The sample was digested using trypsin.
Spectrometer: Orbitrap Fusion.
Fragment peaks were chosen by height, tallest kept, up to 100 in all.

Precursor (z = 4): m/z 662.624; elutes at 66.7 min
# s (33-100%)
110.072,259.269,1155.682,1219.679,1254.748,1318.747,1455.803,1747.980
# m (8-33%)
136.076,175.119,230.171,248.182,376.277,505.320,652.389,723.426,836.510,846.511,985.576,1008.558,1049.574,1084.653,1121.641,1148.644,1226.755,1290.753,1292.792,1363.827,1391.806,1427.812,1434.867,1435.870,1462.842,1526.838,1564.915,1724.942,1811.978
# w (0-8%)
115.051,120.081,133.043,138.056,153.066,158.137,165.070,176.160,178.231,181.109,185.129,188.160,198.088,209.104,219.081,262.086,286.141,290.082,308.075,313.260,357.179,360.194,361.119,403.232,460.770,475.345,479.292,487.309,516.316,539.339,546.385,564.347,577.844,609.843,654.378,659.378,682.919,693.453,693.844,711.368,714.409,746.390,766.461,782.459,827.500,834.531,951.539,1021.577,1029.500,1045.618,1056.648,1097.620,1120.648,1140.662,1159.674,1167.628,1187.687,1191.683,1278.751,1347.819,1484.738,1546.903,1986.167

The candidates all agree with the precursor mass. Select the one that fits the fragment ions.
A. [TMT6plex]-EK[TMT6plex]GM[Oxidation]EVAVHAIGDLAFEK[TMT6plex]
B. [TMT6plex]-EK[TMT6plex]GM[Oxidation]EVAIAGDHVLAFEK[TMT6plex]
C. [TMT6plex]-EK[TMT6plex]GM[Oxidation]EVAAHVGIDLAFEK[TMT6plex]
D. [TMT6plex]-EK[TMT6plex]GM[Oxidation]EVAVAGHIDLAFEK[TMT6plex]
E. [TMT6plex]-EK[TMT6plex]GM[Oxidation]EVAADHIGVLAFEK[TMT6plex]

Answer: A, [TMT6plex]-EK[TMT6plex]GM[Oxidation]EVAVHAIGDLAFEK[TMT6plex].

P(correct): 99%
Peak assignments: 1318.747 is b_8; 1219.679 is b_7; 1155.682 is b_7-CH4SO; 1254.748 is b_8-CH4SO; 110.072 is immonium H; 1455.803 is b_9; 1747.980 is b_13-CH4SO; 652.389 is y_3; 376.277 is y_1; 1148.644 is b_6; 723.426 is y_4; 1811.978 is b_13; 1391.806 is b_9-CH4SO; 505.320 is y_2; 1008.558 is y_7; 230.171 is cleaved tag; 1049.574 is b_5; 1526.838 is b_10; 1462.842 is b_10-CH4SO; 985.576 is b_5-CH4SO; 1290.753 is a_8; 836.510 is y_5; 1121.641 is y_8; 1427.812 is a_9; 1120.648 is a_6; 120.081 is immonium F; 951.539 is y_6; 1191.683 is a_7; 209.104 is internal HA; 1021.577 is a_5; 487.309 is y_2-H2O; 286.141 is internal IGD; 185.129 is internal AI; 357.179 is internal AIGD; 460.770 is b_4^2; 181.109 is internal HA-CO